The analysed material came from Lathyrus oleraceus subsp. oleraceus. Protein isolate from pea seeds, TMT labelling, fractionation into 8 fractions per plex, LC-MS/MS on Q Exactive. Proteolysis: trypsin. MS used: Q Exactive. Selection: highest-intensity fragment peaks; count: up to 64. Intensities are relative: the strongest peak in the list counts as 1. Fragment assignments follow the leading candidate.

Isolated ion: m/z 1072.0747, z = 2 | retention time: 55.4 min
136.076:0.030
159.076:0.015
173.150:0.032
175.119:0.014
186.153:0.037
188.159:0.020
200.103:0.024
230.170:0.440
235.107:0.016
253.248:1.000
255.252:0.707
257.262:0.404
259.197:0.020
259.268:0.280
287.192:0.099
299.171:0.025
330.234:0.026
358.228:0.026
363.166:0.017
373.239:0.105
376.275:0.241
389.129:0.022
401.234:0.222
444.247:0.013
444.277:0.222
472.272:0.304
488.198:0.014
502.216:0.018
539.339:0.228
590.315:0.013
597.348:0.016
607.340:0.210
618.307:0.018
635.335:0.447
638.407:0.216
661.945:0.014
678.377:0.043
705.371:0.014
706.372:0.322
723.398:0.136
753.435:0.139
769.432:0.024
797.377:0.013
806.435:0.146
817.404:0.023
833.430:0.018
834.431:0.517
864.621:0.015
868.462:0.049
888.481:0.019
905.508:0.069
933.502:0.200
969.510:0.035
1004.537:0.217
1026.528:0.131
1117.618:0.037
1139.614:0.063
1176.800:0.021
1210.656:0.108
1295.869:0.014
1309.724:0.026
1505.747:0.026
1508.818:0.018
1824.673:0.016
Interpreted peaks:
376.28 y1 +K(tmt)
539.34 y2 +Y
638.41 y3 +V
753.44 y4 +D
868.46 y5 +D
969.51 y6 +T
1026.53 y7 +G
1139.61 y8 +I
1210.66 y9 +A
1309.72 y10 +V
1508.82 y12 +AQ
287.19 b1 +(tmt)-G
401.23 b2 +N
472.27 b3 +A
635.34 b4 +Y
706.37 b5 +A
834.43 b6 +Q
933.50 b7 +V
1004.54 b8 +A
1117.62 b9 +I
1505.75 b13
618.31 b4-NH3
817.40 b6-NH3
259.20 a1
373.24 a2
444.28 a3
607.34 a4
678.38 a5
806.44 a6
905.51 a7
159.08 int(GT)
200.10 int(AQ)
235.11 int(AY)
299.17 int(AQV)
363.17 int(YAQ)
389.13 int(GTDD)
136.08 imm. Y
230.17 cleaved tag
Putative peptide: (tmt)-GNAYAQVAIGTDDVYK(tmt)
Assignment confidence: almost certain
Competing matches: none close
Mods: a TMT 6/10/11-plex tag on the N-terminus and a TMT 6/10/11-plex tag on K16
Monoisotopic mass: 2142.1363 Da
Precursor error: -0.7 ppm
Matched intensity: 64%
Bonds covered: 15 of 15
Precursor neutral mass: 2142.135 Da